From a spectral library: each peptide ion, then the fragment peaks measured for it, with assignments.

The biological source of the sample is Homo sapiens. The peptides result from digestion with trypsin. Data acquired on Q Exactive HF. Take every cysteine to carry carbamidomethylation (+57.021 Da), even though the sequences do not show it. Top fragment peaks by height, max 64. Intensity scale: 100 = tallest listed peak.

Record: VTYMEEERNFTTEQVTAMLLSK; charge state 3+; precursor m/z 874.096
147.112 38 y1
159.091 19
173.128 64 a2
183.113 38 b2-H2O
201.123 54 b2
219.113 21
234.145 53 y2
237.123 24
240.098 9 internal EQ-H2O
251.150 11
258.108 9 internal EQ
267.116 35 internal YM-CO
295.110 11 internal YM
303.994 11
304.131 11 internal TAM
314.144 11
346.176 68 b3-H2O
347.227 43 y3
354.132 9
364.187 20 b3
417.217 11 internal TAML
419.230 9
460.311 32 y4
526.294 32
591.353 40 y5
662.386 30 y6
731.258 10
744.815 10
759.390 11
763.438 100 y7
776.425 10
862.522 41 y8
863.506 12
870.440 27
917.332 9
990.577 35 y9
991.565 9
998.990 11 y17++
999.493 32
1046.377 10
1056.542 28
1064.007 10
1081.506 10
1119.610 16 y10
1120.585 19
1129.533 10
1130.532 25
1131.526 26
1152.500 21 b9
1190.437 31
1200.496 10
1201.528 23
1202.567 21
1210.565 23 y20++
1220.639 27 y11
1264.557 19
1281.631 12
1299.561 27 b10
1301.548 21
1304.535 9
1317.593 9
1400.598 21 b11
1430.601 9
1630.686 21 b13
Confidence: confident, 99%

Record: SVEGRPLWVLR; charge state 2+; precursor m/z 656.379
147.112 10
157.133 3
158.092 8 y1-NH3
159.090 17 W immonium
159.112 28 a2
169.134 3
173.128 12
175.119 65 y1
183.112 9
187.107 17 b2
197.129 6
199.180 3
201.123 8
207.112 4
213.086 3
215.139 6
223.108 4
227.103 10
228.134 6
235.106 4
243.133 3
260.197 7
271.177 8 y2-NH3
288.202 25 y2
302.098 9
312.154 6
342.093 15
360.104 8
413.132 10
431.143 12
467.226 4
484.250 15
498.811 20 y8++
529.271 12 b5
541.310 3
544.223 6
563.300 8
564.281 7
581.302 100
595.366 8
606.341 8
613.378 6
739.402 4 b7
767.381 30
783.486 38 y6
805.408 4
861.388 7
868.473 9
872.495 6
874.405 6
902.453 8
925.484 10 b8
979.578 14 y8-NH3
981.560 7
985.585 8
996.552 6
1024.558 15 b9
1108.624 16 y9-NH3
1109.640 16 a10
1110.625 8
1114.620 8
1137.639 15 b10
1138.628 7
1144.621 4
Confidence: confident, 99%